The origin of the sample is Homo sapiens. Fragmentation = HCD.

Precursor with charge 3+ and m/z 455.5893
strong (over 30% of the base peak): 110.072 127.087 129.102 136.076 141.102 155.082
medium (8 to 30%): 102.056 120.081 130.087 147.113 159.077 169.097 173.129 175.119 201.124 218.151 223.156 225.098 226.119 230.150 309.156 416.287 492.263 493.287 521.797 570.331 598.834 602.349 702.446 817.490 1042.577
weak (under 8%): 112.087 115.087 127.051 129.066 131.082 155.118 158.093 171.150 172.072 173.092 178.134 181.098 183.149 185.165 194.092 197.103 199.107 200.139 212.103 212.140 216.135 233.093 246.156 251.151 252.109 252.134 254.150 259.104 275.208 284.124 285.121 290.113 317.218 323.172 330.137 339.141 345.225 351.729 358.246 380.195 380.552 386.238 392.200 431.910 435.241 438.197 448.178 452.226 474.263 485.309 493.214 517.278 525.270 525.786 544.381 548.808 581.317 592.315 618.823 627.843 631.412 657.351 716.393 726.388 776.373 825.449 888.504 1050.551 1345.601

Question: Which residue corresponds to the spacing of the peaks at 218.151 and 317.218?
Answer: Observed difference: 99.067. Matching residue: valine (V). Residue mass: 99.068.

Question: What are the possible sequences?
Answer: APGPGPADASKVVAK
Match confidence: 99%
Close rivals: nothing close

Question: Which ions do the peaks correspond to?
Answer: 147.113 (y1), 218.151 (y2), 317.218 (y3), 416.287 (y4), 544.381 (y5), 631.412 (y6), 702.446 (y7), 351.729 (y7^2), 888.504 (y9), 493.287 (y10^2), 1042.577 (y11), 521.797 (y11^2), 570.331 (y12^2), 380.552 (y12^3), 598.834 (y13^2), 431.910 (y14^3), 169.097 (b2), 226.119 (b3), 323.172 (b4), 380.195 (b5), 129.102 (y1-H2O), 130.087 (y1-NH3), 200.139 (y2-H2O), 201.124 (y2-NH3), 141.102 (a2), 212.103 (int(GPG)), 252.134 (int(PGP)), 284.124 (int(PAD)), 309.156 (int(PGPG)), 386.238 (int(ASKV)), 438.197 (int(PGPAD))